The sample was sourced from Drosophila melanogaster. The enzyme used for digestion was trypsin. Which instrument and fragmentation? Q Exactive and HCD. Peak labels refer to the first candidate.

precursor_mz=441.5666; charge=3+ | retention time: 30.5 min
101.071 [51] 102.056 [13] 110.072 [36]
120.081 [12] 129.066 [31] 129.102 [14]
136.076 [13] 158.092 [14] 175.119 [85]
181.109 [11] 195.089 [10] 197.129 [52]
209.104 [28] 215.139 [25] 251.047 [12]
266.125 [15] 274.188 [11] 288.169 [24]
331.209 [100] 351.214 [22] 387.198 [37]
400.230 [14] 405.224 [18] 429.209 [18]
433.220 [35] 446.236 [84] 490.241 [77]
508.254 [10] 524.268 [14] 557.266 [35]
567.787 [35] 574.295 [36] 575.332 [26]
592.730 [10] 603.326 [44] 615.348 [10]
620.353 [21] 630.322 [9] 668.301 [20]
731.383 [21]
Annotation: y1 = 175.119, y2 = 274.188, y3 = 331.209, y4 = 446.236, y5 = 574.295, b5 = 508.254, y1-NH3 = 158.092, y4-NH3 = 429.209, y5-NH3 = 557.266, b4-H2O = 433.220, b5-H2O = 490.241, b6-H2O = 603.326, b7-H2O = 731.383, a1 = 102.056, a2 = 215.139, internal AH-CO = 181.109, internal HG = 195.089, internal AH = 209.104, internal AHG = 266.125, Imm-Q = 101.071, Imm-H = 110.072
Peptide call: EIAHGLQQN[Deamidated]GVR 0.99
Modified residues: deamidation on N9 | Precursor error: +3.1 ppm | Explained intensity: 66% | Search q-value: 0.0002 | Source protein: LD40415p (Dmel\CG14005, Q9VMM4) | Location: 43-54 | Precursor neutral mass: 1321.678 Da